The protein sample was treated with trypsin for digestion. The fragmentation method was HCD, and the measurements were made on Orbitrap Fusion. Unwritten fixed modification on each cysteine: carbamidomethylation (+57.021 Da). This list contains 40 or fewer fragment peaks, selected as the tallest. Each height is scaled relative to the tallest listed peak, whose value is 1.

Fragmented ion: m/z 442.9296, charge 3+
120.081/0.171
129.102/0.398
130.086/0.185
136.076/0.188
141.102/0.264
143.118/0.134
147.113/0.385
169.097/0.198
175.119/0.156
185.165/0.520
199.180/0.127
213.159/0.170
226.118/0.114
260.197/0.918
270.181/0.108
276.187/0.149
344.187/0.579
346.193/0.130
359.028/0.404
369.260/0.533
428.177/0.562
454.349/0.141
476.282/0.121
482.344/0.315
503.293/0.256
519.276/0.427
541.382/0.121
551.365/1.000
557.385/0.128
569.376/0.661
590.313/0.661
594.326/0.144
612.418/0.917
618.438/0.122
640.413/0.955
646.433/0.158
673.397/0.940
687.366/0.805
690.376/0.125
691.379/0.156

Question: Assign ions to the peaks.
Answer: 120.081 b2-NH3²⁺, 129.102 y1-H2O, 130.086 y1-NH3, 141.102 int(AP-CO), 147.113 y1, 169.097 int(AP), 185.165 int(VL-CO), 213.159 int(VL), 226.118 int(PAG), 260.197 y2, 276.187 b5-H2O²⁺, 344.187 y7²⁺, 369.260 b3, 428.177 int(PAGSD), 454.349 a4, 482.344 b4, 519.276 y5, 541.382 a5, 551.365 b5-H2O, 569.376 b5, 590.313 y6, 612.418 a6, 640.413 b6, 687.366 y7

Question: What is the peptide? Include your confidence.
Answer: RVLISAPAGSDLK
Est. probability: 0.99

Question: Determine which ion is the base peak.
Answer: The peak at m/z 551.365 is b5-H2O: the first 5 residues (RVLIS), charge 1+ after loss of water.

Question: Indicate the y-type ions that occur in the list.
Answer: y1, y2, y5, y6 and y7.

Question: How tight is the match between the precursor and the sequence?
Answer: Theory gives m/z 442.9295; the error is then +0.2 ppm.

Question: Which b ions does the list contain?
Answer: b3, b4, b5 and b6.